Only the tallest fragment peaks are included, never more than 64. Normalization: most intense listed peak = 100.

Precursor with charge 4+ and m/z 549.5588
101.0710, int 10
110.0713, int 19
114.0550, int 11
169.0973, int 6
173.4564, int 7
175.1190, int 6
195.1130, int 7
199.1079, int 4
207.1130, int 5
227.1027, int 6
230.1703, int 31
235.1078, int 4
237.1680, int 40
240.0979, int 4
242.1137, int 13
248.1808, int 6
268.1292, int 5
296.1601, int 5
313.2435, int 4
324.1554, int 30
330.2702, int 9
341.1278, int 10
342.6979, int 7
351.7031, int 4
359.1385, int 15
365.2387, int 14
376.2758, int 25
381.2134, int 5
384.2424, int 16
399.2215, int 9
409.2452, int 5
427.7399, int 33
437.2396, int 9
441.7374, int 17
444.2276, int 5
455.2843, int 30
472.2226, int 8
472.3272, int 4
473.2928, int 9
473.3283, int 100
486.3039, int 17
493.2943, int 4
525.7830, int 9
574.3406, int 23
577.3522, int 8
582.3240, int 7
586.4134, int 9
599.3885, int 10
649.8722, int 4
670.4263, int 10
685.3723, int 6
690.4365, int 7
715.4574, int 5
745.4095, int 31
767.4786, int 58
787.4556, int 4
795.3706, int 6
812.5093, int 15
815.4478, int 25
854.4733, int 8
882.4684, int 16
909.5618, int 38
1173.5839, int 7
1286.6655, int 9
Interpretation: [Acetyl]-AQTDK[TMT6plex]PTC[Carbamidomethyl]IPPELPK[TMT6plex]
Confidence in the match: confident, 99%
Monoisotopic mass: 2194.2073 Da; Bonds covered: 10 of 14; Order not shown by the fragments: T3-K5, P6-C8
Labelled peaks: y(1) +K[TMT6plex] = 376.2758, y(2) +P = 473.3283, y(2)++ = 237.1680, y(3) +L = 586.4134, y(4) +E = 715.4574, y(5) +P = 812.5093, y(6) +P = 909.5618, y(6)++ = 455.2843, b(1) +[Acetyl]-A = 114.0550, b(2) +Q = 242.1137, b(5) +TDK[TMT6plex] = 815.4478, b(8) +PTC[Carbamidomethyl] = 1173.5839, b(9) +I = 1286.6655, b(5)-H2O++ = 399.2215, a(5) = 787.4556, int. PPE = 324.1554, int. PTC[Carbamidomethyl]-H2O = 341.1278, int. PTC[Carbamidomethyl] = 359.1385, int. IPPE = 437.2396, int. PTC[Carbamidomethyl]I = 472.2226, int. TDK[TMT6plex] = 574.3406, imm. Q = 101.0710, cleaved tag = 230.1703

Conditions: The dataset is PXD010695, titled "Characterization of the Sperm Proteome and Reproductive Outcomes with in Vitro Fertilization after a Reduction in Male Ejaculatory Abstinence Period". The sample derives from Homo sapiens. Experimental condition: material: sperm from semen; clinical group: normal. The sample was digested using trypsin. Fragmentation: HCD; instrument: Orbitrap Fusion.